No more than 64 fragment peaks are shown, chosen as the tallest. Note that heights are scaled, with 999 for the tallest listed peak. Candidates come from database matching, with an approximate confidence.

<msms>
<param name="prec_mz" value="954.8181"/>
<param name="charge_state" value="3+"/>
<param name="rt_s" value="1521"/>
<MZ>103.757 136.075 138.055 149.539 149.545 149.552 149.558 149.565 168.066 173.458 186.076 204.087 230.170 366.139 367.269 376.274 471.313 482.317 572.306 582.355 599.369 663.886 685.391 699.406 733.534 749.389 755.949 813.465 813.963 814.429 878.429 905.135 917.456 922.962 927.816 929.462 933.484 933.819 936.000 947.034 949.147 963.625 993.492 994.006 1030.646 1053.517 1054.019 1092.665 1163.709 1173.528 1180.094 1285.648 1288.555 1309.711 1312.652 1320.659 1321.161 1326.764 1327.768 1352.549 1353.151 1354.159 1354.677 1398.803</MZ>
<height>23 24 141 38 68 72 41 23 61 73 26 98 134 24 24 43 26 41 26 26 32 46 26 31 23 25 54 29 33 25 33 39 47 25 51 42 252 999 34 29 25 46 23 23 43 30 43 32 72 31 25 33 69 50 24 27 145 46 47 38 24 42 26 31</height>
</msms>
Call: [TMT6plex]-M[Oxidation]QMLEDEDDLAYAETEK[TMT6plex]K[TMT6plex]
Confidence in the match: 50%
Close rivals: [TMT6plex]-MQM[Oxidation]LEDEDDLAYAETEK[TMT6plex]K[TMT6plex] 50%
The fragments leave the site open.
From protein: Cytoplasmic dynein 1 heavy chain 1 (DYNC1H1, Q14204); Residues: 4346-4363; Species: Homo sapiens
Fragment assignments under the best match:
136.075: Imm-Y
230.170: cleaved tag
367.269: y2²⁺
376.274: y1
482.317: y4²⁺
572.306: b3-CH4SO
582.355: y6²⁺
663.886: y7²⁺
685.391: b4-CH4SO
699.406: y8²⁺
733.534: y2
749.389: b4
755.949: y9²⁺
813.465: y10²⁺
813.963: y10²⁺ M+1
814.429: b5-CH4SO
878.429: b5
929.462: b6-CH4SO
933.484: p-CH4SO³⁺
949.147: p-NH3³⁺
963.625: y4
1092.665: y5
1163.709: y6
1173.528: b8-CH4SO
1288.555: b9-CH4SO
1326.764: y7
1327.768: y7 M+1
1352.549: b9

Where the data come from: Material from Homo sapiens was analysed. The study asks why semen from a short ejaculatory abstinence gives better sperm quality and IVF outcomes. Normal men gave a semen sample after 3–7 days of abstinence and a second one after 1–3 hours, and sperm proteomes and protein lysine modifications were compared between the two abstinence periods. Sample details: material: sperm from semen; clinical group: normal. Enzyme used for proteolysis: trypsin. Fragmentation: HCD; instrument: Orbitrap Fusion.